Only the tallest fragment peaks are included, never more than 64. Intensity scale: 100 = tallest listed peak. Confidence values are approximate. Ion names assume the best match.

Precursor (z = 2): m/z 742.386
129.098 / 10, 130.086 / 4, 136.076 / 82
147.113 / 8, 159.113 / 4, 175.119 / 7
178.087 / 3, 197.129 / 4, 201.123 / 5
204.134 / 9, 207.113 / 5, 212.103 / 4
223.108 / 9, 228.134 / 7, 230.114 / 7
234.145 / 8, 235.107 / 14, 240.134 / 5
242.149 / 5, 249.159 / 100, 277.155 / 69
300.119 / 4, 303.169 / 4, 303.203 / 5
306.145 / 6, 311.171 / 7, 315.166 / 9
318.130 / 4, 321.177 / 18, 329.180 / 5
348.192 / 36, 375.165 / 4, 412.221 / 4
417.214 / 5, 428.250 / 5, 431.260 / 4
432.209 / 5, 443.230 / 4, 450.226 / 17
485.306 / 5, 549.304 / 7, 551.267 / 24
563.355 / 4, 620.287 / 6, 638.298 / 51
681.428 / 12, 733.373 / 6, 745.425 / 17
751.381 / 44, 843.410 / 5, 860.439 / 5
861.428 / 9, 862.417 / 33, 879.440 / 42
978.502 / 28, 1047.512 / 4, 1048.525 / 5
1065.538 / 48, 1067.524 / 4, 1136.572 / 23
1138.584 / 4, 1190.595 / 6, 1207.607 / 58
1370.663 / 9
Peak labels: 130.086 y1-NH3 | 136.076 imm Y | 147.113 y1 | 201.123 internal LS | 207.113 internal YA-CO | 212.103 internal AAS-H2O | 228.134 internal VQ | 230.114 internal AAS | 234.145 y2 | 235.107 internal YA | 242.149 internal QL | 249.159 a2 | 277.155 b2 | 300.119 internal STE-H2O | 303.169 y3-H2O | 306.145 internal YAA | 311.171 internal QLS-H2O | 315.166 internal SVQ | 318.130 internal STE | 321.177 y3 | 329.180 internal QLS | 348.192 b3 | 428.250 internal SVQL | 432.209 y4-H2O | 450.226 y4 | 551.267 y5 | 620.287 y6-H2O | 638.298 y6 | 733.373 parent-H2O²⁺ | 751.381 y7 | 861.428 y8-H2O | 862.417 y8-NH3 | 879.440 y8 | 978.502 y9 | 1048.525 y10-NH3 | 1065.538 y10 | 1136.572 y11 | 1190.595 y12-NH3 | 1207.607 y12 | 1370.663 y13
Putative IDs:
1. LYAASVQLSTESSK (confidence 99%)
Modifications: none
Elemental formula: C64H106N16O24
Monoisotopic mass: 1482.7566 Da
Bonds covered: 13 of 13
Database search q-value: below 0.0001
Precursor neutral mass: 1482.757 Da

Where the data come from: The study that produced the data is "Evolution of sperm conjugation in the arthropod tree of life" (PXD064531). The sample: organism: Cuerna striata; material: spermatostyles (pooled from several males); extract: SDS-PAGE gel slice, in-gel tryptic digest; fraction: gel slice 2. The peptides come from proteins digested with trypsin. Instrument | Orbitrap Fusion Lumos.